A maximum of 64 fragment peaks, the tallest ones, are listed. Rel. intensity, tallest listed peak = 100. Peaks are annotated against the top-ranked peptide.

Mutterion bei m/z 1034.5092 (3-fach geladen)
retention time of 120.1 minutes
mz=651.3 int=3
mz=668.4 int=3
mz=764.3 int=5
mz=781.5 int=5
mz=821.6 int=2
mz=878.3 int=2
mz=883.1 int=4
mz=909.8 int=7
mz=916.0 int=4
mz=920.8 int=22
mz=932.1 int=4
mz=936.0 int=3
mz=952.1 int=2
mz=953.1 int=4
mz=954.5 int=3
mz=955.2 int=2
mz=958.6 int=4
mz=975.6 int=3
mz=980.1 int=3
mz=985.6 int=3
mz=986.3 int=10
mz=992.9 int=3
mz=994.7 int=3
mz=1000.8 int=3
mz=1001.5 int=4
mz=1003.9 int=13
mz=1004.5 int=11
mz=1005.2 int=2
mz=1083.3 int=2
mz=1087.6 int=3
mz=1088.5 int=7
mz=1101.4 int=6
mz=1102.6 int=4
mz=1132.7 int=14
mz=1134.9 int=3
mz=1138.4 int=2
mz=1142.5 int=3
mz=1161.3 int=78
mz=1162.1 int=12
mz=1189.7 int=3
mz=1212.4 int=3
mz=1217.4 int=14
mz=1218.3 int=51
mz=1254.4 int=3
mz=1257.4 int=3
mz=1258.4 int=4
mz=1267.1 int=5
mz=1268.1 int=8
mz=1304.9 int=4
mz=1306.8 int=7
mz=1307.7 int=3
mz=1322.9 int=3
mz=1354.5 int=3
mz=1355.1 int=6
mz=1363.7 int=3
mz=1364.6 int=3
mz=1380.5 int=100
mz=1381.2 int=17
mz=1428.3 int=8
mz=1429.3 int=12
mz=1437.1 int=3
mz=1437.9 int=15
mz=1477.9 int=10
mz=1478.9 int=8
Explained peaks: 1101.4 y9, 932.1 y15++, 975.6 y16++, 1003.9 y17++, 1132.7 y19++, 1161.3 y20++, 1217.4 y21++, 1380.5 y24++, 920.8 y24+++, 668.4 b6, 781.5 b7, 1477.9 b26++, 764.3 b7-NH3, 1428.3 b25++ or y25-H2O++
First choice: DLNPEVLGWAGSVYERTLGEEKYTFVE
How sure: very high, 99%
Other candidates: none
PTMs: none
Bonds covered: 9 of 26
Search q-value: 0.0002
Protein's organism: Schizosaccharomyces pombe
Stretches of unproven order: D1-N3, P4-V6, W9-A10, V13-L18, G19-V26

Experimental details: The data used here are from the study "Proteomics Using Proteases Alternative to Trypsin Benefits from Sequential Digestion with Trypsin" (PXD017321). The sample derives from Schizosaccharomyces pombe OY26. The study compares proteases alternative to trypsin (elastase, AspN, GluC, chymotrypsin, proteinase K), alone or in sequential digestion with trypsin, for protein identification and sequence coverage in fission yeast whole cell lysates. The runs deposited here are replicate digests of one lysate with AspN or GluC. The sample: strain: oy26; material: whole cell lysate; extract: in-gel digest with AspN. Proteins were proteolysed with Asp-N. Fragment spectra were generated by CID and measured on LTQ Orbitrap Elite. Expect fragment mass errors of up to 0.5 m/z.